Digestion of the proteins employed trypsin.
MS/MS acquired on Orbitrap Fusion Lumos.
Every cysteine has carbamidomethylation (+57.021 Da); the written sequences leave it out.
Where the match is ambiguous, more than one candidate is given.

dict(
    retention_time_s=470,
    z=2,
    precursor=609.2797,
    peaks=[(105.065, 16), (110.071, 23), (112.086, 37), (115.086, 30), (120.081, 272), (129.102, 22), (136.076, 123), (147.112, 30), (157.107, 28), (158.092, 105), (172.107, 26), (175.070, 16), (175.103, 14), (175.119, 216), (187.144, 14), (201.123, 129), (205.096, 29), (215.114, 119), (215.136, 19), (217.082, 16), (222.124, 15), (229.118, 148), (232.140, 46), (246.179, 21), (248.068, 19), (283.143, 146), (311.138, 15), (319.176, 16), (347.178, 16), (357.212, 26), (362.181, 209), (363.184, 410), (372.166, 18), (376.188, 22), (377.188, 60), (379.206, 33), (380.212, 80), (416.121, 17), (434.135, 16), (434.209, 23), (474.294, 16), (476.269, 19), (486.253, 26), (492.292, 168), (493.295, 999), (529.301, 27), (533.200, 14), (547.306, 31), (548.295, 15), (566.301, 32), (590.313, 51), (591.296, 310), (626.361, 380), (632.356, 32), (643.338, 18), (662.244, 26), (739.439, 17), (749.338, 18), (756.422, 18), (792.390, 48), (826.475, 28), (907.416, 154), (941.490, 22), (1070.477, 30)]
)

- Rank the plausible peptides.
  FYDCSAVEVK
Reliability: 99%

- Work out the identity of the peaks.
    120.081 imm. F
  129.102 y1-H2O
  136.076 imm. Y
  147.112 y1
  246.179 y2
  283.143 a2
  311.138 b2
  357.212 y3-H2O
  474.294 y4
  632.356 y6
  792.390 y7
  907.416 y8
  1070.477 y9

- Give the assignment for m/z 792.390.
  The peak at m/z 792.390 belongs to y7, i.e. the last 7 residues (CSAVEVK), charge 1+.

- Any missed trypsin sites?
  There are none.